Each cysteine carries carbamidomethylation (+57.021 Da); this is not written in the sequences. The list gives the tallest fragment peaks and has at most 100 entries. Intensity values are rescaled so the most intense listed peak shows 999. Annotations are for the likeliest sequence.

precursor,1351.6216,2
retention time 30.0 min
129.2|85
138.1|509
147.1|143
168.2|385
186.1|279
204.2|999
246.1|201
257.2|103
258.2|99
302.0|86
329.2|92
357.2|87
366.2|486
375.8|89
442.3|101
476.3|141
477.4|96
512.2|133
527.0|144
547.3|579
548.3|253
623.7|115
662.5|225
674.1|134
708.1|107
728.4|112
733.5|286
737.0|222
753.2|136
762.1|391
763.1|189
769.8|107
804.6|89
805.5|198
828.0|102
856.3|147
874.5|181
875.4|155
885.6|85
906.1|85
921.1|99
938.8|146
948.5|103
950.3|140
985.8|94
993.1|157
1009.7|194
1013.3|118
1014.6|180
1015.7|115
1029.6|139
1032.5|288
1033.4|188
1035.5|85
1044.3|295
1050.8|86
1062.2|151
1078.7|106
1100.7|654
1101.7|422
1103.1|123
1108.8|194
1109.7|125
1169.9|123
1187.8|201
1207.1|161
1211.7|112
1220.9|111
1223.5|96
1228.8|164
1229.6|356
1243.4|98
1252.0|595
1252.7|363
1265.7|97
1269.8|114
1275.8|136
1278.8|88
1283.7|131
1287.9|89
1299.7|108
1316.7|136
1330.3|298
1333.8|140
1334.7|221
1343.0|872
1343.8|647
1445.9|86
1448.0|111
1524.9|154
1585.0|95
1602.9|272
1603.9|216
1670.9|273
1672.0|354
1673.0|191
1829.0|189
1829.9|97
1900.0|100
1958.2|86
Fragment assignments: y1 (147.1); y2 (246.1); y4 (476.3); y5 (547.3); y6 (662.5); y7 (733.5); y8 (804.6); y11 (1100.7); y12 (1229.6); y13 (1316.7); y16 (1670.9); y18 (1829.0); y20^2 (1044.3); y21^2 (1108.8); y23^2 (1187.8); y25^2 (1252.0); b3 (258.2); b4 (329.2); b9 (874.5); b11 (1032.5); b16 (1602.9); b22^2 (1078.7); y1-H2O (129.2); y12-H2O (1211.7); y13-NH3 (1299.7); b9-H2O (856.3); parent-H2O^2 (1343.0); y5 M+1 (548.3); b11 M+1 (1033.4); y11 M+1 (1101.7); b16 M+1 (1603.9); y18 M+1 (1829.9)
Suggested sequence: AEGAGTEEEGTPKESEPQAAADATEVK - 99%
Molecular formula: C110H176N30O49; Explained intensity: 40%; Cleavages seen: 17 of 26; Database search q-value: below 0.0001; Source protein: Brain acid soluble protein 1 (Basp1, Q91XV3); Position in protein: 26-52; Organism: Mus musculus; Measured neutral mass: 2701.229 Da; Order taken from the database: A1-E2, G5-T6, G10-T11, P12-E14, P17-A19, T24-E25

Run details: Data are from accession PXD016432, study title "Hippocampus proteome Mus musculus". The sample material stems from Mus musculus. Enzyme used for proteolysis: trypsin. The measurements used Orbitrap Fusion ETD as the mass spectrometer and HCD for fragmentation. Fragment masses are of low resolution, good to about 0.5 m/z.